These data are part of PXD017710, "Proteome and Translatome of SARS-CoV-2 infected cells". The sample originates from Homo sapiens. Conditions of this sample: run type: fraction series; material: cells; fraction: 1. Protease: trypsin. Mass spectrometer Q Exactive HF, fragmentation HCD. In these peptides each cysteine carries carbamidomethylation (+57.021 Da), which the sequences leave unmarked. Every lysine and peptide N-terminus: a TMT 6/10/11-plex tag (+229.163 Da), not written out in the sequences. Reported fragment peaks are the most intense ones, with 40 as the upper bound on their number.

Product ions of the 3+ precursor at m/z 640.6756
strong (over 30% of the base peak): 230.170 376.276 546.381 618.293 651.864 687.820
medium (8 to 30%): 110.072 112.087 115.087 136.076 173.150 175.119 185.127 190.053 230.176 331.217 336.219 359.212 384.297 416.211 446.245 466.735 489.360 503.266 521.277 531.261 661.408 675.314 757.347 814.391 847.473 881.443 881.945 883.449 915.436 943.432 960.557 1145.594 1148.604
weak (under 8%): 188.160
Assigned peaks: 376.276: y1 | 489.360: y2 | 546.381: y3 | 661.408: y4 | 847.473: y6 | 960.557: y7 | 651.864: y10(2+) | 359.212: b1 | 446.245: b2 | 503.266: b3 | 618.293: b4 | 675.314: b5 | 416.211: b6(2+) | 687.820: b11(2+) | 814.391: b6-NH3 | 943.432: b7-NH3 | 331.217: a1 | 112.087: immonium R-NH3 | 230.170: cleaved tag
Candidate: ESGN(deam)GRELGEDGLK (prob. 99%)
Precursor mass error: +2.5 ppm
Explained intensity: 67%
Bond coverage: 12 of 13
From protein: Aldehyde dehydrogenase X, mitochondrial (ALDH1B1, P30837)
Protein positions: 487-500
Taxon: Homo sapiens